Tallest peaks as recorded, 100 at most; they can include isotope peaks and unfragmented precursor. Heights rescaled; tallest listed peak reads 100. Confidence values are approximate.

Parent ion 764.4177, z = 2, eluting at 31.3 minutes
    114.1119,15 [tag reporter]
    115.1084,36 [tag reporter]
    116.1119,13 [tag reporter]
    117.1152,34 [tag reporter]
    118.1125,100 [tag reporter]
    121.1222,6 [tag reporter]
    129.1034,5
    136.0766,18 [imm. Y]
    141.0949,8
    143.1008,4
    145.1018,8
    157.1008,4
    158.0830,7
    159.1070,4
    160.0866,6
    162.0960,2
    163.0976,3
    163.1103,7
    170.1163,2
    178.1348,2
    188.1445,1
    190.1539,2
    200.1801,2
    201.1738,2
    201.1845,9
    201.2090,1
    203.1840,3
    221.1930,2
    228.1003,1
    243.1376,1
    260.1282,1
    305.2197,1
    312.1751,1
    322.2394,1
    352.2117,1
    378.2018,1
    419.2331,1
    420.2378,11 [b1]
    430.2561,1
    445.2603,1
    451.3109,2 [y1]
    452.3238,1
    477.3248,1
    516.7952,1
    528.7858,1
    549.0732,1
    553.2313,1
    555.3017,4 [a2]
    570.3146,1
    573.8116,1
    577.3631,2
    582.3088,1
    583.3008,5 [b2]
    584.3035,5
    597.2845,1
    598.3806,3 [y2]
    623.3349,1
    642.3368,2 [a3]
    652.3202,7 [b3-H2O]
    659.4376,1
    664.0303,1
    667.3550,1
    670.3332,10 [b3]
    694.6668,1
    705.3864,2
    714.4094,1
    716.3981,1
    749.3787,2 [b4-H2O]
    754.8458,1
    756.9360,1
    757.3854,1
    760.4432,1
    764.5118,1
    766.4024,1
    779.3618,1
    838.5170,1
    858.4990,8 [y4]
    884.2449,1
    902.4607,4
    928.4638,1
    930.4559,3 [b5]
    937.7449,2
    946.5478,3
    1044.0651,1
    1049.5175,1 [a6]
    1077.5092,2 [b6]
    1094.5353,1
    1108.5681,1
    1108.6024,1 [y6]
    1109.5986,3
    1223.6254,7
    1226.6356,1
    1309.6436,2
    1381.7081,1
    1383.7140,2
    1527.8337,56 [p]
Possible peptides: {"(+304.21)-DYSPYFK(+304.21)": "90%"}
PTMs: an iTRAQ 8-plex tag on the N-terminus and an iTRAQ 8-plex tag on K7; Elemental formula: C59[13C]14H106N14[15N]2O19; Theoretical neutral mass: 1526.8231 Da; Error: -1.4 ppm; Share of listed intensity explained: 68%; Backbone bonds with an ion: 5 of 6

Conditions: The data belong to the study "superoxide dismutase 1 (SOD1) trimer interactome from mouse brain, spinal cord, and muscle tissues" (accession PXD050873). Organism(s): Mus musculus. The study seeks proteins that bind SOD1 oligomers (trimers) in mouse tissues. Purified SOD1 proteins were coupled to magnetic beads and used as bait in pull-downs from wild-type mouse brain, spinal cord and skeletal muscle lysates, and bound proteins were identified by mass spectrometry; the runs here cover spinal cord and skeletal muscle pull-downs with two SOD1 mutant baits. Recorded for this sample: genotype: wild type; material: skeletal muscle; extract: bead-bound proteins from SOD1 pull-down. The sample was digested using trypsin. MS/MS acquired on 5800 TOF/TOF.